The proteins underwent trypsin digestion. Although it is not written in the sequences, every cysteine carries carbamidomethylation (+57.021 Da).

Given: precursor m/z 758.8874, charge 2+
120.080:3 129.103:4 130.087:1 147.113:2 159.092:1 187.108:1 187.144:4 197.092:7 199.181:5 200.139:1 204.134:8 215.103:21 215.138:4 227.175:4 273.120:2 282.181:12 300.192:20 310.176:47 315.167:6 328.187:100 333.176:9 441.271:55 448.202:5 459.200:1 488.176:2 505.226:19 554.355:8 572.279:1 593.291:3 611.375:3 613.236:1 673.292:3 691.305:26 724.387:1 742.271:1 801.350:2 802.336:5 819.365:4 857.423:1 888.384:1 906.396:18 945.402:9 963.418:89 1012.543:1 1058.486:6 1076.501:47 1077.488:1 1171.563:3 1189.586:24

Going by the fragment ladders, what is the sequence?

The uncharged mass of the precursor at m/z 758.8874 (2+) is 1515.760 Da.

From the C-terminus, the y series, with water plus one proton (19.018) as its origin:
y1 147.113: +128.095 = K
y2 204.134: +57.021 = G
y3 333.176: +129.042 = E
y4 448.202: +115.026 = D
y5 505.226: +57.024 = G
y6 691.305: +186.079 = W
y7 819.365: +128.060 = Q
y8 906.396: +87.031 = S
y9 963.418: +57.022 = G
y10 1076.501: +113.083 = L/I
y11 1189.586: +113.085 = L/I
Last y ion to MH+: 327.18 = an unread stretch

b ions: N-terminus first, starting mass one proton (1.007):
b2 215.103: +214.096 = a gap, perhaps D + V
b3 328.187: +113.084 = L/I
b4 441.271: +113.084 = L/I
b5 554.355: +113.084 = L/I
b6 611.375: +57.020 = G
b 1012.543: +401.168 = an unread stretch

That gives (214.096 Da)LLLGSQWGDEGK; these steps do not settle the rest. Any L could be I.

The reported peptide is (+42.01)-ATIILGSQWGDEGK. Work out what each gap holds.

(+42.01)-AT weighs 214.095, for the gap of 214.096.
Its calculated mass is 1515.757 Da, and the precursor gives 1515.760.

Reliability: 0.99
What each peak is:
y1	147.11
y2	204.13
y3	333.18
y4	448.20
y5	505.23
y6	691.31
y7	819.37
y8	906.40
y9	963.42
y10	1076.50
y11	1189.59
b2	215.10
b3	328.19
b4	441.27
b5	554.36
b6	611.38
b9	1012.54
y1-H2O	129.10
y1-NH3	130.09
y3-H2O	315.17
y6-H2O	673.29
y7-H2O	801.35
y7-NH3	802.34
y8-H2O	888.38
y9-H2O	945.40
y10-H2O	1058.49
b2-H2O	197.09
b3-H2O	310.18
a2	187.11
a3	300.19
TI-CO internal	187.14
II-CO internal	199.18
TI internal	215.14
II internal	227.18
GSQ internal	273.12
GSQW internal	459.20
WGDE internal	488.18
Imm-W	159.09